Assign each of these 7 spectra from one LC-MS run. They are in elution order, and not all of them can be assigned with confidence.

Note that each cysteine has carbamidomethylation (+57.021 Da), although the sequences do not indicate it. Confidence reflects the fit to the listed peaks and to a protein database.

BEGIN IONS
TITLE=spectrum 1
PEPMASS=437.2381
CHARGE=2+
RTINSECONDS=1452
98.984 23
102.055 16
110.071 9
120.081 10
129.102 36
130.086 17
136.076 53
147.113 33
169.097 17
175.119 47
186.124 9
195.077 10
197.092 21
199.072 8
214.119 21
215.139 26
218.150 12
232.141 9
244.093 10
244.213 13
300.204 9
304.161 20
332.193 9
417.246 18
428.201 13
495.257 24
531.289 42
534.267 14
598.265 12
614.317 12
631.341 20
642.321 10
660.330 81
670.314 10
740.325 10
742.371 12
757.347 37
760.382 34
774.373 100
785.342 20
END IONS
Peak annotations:
mz,ion
147.113,y(1) +K
631.341,y(5)
760.382,y(6) +E
129.102,y(1)-18
130.086,y(1)-17
614.317,y(5)-17
742.371,y(6)-18
215.139,a(2)
102.055,imm(E)
Rank 1: IEQENLK
Posterior probability: 80%
Alternative assignments: something else (20%)

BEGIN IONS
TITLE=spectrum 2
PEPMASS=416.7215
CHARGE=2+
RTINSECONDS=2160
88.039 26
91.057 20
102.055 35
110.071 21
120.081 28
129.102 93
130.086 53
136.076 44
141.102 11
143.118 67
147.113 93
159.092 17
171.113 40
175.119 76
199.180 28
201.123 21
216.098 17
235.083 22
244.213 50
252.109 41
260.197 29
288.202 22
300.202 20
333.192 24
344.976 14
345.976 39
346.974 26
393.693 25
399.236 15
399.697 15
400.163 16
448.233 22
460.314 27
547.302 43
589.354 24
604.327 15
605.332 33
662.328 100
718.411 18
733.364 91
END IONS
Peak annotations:
mz,ion
175.119,y(1) +R
288.202,y(2) +L
448.233,y(3) +C
547.302,y(4) +V
662.328,y(5) +D
733.364,y(6) +A
171.113,b(2) +VA
143.118,a(2)
88.039,imm(D)
Rank 1: VADVCLR
Posterior probability: 98%

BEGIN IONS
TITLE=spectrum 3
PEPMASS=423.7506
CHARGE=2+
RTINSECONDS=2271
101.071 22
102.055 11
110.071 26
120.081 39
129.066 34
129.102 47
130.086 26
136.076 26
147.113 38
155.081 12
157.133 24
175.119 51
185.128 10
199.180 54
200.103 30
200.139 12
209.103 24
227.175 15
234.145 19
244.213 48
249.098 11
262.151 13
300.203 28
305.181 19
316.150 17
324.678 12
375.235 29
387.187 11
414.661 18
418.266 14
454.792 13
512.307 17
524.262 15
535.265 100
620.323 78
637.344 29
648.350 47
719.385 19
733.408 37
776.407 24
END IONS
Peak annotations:
mz,ion
147.113,y(1) +K
234.145,y(2) +S
305.181,y(3) +A
418.266,y(4) +I
620.323,y(6) +SD
733.408,y(7) +L
227.175,b(2) +IL
129.102,y(1)-18
130.086,y(1)-17
199.180,a(2)
316.150,internal LSD
387.187,internal SDIA
Rank 1: ILSDIASK
Posterior probability: 95%

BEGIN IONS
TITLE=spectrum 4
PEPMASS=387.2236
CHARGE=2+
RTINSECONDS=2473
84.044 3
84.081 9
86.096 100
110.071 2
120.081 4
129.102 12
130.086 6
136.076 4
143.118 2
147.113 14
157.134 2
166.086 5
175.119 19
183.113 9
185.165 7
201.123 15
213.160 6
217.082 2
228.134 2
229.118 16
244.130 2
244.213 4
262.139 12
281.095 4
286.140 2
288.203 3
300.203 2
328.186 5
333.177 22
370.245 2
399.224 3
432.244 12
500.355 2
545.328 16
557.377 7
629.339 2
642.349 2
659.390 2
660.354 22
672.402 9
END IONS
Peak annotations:
mz,ion
147.113,y(1) +K
262.139,y(2) +D
333.177,y(3) +A
432.244,y(4) +V
545.328,y(5) +L
660.354,y(6) +D
229.118,b(2) +LD
129.102,y(1)-18
130.086,y(1)-17
244.130,y(2)-18
642.349,y(6)-18
201.123,a(2)
185.165,internal LV-28
213.160,internal LV
286.140,internal VAD
328.186,internal DLV
399.224,internal DLVA
84.081,imm(K-17)
86.096,imm(L/I)
Rank 1: LDLVADK
Posterior probability: 98%

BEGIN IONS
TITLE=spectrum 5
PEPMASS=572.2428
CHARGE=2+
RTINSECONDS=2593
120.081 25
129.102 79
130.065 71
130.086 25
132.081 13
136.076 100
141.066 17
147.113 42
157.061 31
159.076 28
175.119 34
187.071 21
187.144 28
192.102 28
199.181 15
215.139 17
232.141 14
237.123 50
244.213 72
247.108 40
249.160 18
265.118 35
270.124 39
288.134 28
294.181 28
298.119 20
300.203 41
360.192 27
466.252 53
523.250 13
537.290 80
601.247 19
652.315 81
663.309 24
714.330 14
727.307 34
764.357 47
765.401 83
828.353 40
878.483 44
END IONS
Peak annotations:
mz,ion
147.113,y(1) +K
294.181,y(2) +F
523.250,y(4) +ND
727.307,y(6) +GM[Oxidation]
828.353,y(7) +T
129.102,y(1)-18
130.086,y(1)-17
663.309,y(6)-64
764.357,y(7)-64
298.119,b(2)-18
288.134,a(2)
120.081,imm(F)
Rank 1: EWTGM[Oxidation]NDFK
Posterior probability: 90%
Likely also present: YTILDAPGHR, 2+, precursor 571.80. Ions: y(1) 175.119, b(2) 265.118, y(4) 466.252, y(5) 537.290, y(6) 652.315, y(7) 765.401, y(8) 878.483

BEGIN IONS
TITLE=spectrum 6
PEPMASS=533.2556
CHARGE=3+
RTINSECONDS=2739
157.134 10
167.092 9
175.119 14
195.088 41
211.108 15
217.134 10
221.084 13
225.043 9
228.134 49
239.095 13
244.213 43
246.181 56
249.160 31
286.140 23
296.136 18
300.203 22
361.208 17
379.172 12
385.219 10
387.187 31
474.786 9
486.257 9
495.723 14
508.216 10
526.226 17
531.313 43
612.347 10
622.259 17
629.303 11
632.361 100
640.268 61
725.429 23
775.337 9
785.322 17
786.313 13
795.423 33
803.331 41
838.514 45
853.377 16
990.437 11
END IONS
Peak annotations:
mz,ion
246.181,y(2) +VK
361.208,y(3) +D
531.313,y(5) +GL
632.361,y(6) +T
795.423,y(7) +Y
195.088,b(2) +GH
296.136,b(3) +T
526.226,b(5) +TE
640.268,b(6) +N
803.331,b(7) +Y
379.172,b(4)-18
508.216,b(5)-18
622.259,b(6)-18
785.322,b(7)-18
167.092,a(2)
775.337,a(7)
286.140,internal GLD
387.187,internal TGLD
Rank 1: GHTTENYYTGLDVK
Posterior probability: 99%

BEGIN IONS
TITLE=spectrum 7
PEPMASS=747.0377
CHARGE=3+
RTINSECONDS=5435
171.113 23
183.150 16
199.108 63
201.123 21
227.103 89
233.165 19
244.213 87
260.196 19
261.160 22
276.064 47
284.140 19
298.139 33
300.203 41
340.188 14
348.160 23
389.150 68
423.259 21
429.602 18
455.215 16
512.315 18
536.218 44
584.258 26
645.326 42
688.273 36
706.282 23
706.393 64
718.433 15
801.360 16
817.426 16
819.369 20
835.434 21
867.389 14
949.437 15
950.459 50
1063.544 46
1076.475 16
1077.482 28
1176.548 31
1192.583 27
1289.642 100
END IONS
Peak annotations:
mz,ion
260.196,y(2) +LK
423.259,y(3) +Y
706.393,y(5) +PW
835.434,y(6) +E
1063.544,y(8) +ID
1192.583,y(9) +E
645.326,y(10)^2+ +P
276.064,b(2) +DC
389.150,b(3) +I
536.218,b(4) +F
950.459,b(8)
1176.548,b(10) +PE
1289.642,b(11) +I
817.426,y(6)-18
706.282,b(6)-18
819.369,b(7)-18
199.108,internal PE-28
227.103,internal PE
233.165,internal IF-28
261.160,internal IF
284.140,internal PW
340.188,internal IPE
455.215,internal PEID
584.258,internal PEIDE
Rank 1: DCIFSTIIPEIDEPWYLK
Posterior probability: 99%

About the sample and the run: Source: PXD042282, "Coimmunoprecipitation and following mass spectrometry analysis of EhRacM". The sample was prepared from Entamoeba histolytica HM-1:IMSS. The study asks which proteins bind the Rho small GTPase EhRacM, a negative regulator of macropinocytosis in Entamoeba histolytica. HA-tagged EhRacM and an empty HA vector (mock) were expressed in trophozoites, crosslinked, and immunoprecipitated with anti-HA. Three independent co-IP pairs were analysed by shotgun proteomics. Conditions of this sample: strain: HM-1:IMSS; material: trophozoites; genotype: empty vector (pEhEx-HA mock); treatment: DSP crosslinking; medium: BIS medium; extract: anti-HA co-immunoprecipitation eluate. The proteins underwent trypsin digestion. The instrument was Orbitrap Fusion Lumos.